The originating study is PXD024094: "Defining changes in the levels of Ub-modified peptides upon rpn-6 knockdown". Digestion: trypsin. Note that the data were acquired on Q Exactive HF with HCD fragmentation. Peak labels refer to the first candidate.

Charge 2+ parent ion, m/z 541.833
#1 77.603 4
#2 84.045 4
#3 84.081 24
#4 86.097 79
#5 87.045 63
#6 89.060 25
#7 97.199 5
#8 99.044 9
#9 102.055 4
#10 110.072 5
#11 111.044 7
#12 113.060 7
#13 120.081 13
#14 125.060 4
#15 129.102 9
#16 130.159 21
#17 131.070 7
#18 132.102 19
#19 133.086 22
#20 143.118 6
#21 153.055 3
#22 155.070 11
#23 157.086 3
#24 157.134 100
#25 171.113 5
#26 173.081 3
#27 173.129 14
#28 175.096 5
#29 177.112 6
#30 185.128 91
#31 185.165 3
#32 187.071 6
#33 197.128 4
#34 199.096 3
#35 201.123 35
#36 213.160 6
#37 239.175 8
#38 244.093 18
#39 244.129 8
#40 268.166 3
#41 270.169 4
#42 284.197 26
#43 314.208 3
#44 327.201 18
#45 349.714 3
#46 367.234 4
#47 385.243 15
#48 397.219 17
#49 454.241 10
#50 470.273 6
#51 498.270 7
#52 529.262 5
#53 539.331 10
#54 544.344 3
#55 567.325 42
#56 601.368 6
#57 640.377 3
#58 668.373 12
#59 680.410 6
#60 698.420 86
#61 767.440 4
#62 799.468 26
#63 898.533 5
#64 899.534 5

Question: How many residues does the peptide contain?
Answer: Residue count: 9.

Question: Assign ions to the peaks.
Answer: 698.42 -> y5, 349.71 -> y5++, 799.47 -> y6 +T, 185.13 -> b2 +AI, 284.20 -> b3 +V, 385.24 -> b4 +T, 898.53 -> b8, 367.23 -> b4-H2O, 767.44 -> b7-H2O, 157.13 -> a2, 173.13 -> int VT-CO, 185.17 -> int IV-CO, 201.12 -> int VT, 213.16 -> int IV, 314.21 -> int IVT, 86.10 -> imm. L/I, 899.53 -> b8 isotope

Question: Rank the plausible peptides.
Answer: {"AIVTAYR[Label:13C(6)15N(4)]IR[Label:13C(6)15N(4)]": 0.85}

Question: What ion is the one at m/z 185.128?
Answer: At m/z 185.128 the ion is b2, which denotes the first 2 residues (AI), charge 1+.

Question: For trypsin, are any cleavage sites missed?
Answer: The peptide contains none.